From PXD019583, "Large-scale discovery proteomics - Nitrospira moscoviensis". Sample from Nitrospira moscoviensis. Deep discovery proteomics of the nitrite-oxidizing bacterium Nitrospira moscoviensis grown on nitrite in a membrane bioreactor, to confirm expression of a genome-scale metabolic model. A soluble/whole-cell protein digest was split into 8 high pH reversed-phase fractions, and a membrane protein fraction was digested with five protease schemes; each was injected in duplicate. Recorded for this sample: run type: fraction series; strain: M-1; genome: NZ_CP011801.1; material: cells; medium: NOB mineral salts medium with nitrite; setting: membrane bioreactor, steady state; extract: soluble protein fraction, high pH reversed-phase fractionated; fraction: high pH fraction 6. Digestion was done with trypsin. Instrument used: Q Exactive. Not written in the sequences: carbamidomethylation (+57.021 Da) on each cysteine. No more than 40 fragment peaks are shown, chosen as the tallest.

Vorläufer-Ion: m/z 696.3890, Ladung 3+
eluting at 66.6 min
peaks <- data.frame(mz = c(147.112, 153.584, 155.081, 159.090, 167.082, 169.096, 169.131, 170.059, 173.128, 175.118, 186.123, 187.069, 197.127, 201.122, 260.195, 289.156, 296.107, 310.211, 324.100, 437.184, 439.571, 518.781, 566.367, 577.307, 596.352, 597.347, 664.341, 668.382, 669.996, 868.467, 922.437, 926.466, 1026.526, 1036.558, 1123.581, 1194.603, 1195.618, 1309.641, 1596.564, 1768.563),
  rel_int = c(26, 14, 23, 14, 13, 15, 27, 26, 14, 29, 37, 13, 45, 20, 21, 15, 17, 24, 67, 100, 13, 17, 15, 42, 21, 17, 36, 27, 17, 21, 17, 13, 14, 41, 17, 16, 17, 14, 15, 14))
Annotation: 147.112 -> y1 +K, 597.347 -> y4 +FFR, 668.382 -> y5 +A, 868.467 -> y7 +EA, 1036.558 -> y9 +PA, 518.781 -> y9++, 1123.581 -> y10 +S, 1194.603 -> y11 +A, 1309.641 -> y12 +D, 566.367 -> b6, 169.096 -> b4-NH3++, 310.211 -> int. PVI
Best hit: AGKPVILVDASPAEAAFFRK
How sure: 0.90
Mods: none; Chemical formula: C97H155N25O26; Calculated mass: 2086.1575 Da; Explained intensity: 26%; Bonds covered: 9 of 19; From protein: Cytochrome (NITMOv2_4827, A0A0K2GJR4); Location: 118-137